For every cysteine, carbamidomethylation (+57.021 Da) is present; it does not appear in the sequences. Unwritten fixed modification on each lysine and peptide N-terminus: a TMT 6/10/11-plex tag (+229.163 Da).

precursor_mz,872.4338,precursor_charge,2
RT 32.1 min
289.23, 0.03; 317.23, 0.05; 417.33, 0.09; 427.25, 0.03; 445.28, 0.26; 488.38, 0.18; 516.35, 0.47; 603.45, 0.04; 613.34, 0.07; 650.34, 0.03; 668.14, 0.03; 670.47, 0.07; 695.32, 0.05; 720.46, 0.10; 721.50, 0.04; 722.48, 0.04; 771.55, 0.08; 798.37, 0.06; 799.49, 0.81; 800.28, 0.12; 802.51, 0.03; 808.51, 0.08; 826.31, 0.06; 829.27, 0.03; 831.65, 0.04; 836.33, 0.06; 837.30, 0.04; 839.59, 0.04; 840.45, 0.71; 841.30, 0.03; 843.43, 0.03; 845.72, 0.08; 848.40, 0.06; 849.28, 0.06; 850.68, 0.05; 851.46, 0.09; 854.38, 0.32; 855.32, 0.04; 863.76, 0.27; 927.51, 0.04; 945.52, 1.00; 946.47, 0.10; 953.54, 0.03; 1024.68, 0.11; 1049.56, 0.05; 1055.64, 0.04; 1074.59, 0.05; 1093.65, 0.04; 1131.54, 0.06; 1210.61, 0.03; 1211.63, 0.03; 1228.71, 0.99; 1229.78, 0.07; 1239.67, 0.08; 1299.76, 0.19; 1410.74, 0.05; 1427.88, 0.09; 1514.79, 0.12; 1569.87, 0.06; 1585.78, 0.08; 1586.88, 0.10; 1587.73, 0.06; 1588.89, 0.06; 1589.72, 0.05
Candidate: SQAPGQ[+0.9840]PGASQWGSR
How sure: almost certain
Modified residues: deamidation on Q6; Calculated mass: 1742.8539 Da; Mass error: -0.5 ppm; Matched intensity: 67%; Bonds covered: 11 of 14; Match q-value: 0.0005
Annotation: 945.52 is y9; 1228.71 is y12; 799.49 is b6; 516.35 is b3; 863.76 is prec-H2O²⁺; 445.28 is b2; 1299.76 is y13; 488.38 is a3; 1024.68 is b9; 946.47 is y9 iso1; 720.46 is y6; 1427.88 is y14; 417.33 is a2; 771.55 is a6; 1239.67 is b11; 670.47 is b5; 1229.78 is y12 iso1; 613.34 is b4; 848.40 is y8; 1131.54 is y11; 1569.87 is b14; 1410.74 is y14-NH3; 1074.59 is y10; 317.23 is b1; 721.50 is y6 iso1; 1093.65 is b10-H2O; 927.51 is y9-H2O; 427.25 is b2-H2O; 650.34 is y13²⁺; 953.54 is b8; 1210.61 is y12-H2O; 289.23 is a1

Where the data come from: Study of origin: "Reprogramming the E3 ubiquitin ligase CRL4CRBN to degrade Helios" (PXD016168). Species of origin: Homo sapiens. Peptides were produced with trypsin as the protease. Peptides were fragmented with CID and the spectra were recorded on Orbitrap Fusion Lumos. Fragment masses are of low resolution, good to about 0.5 m/z.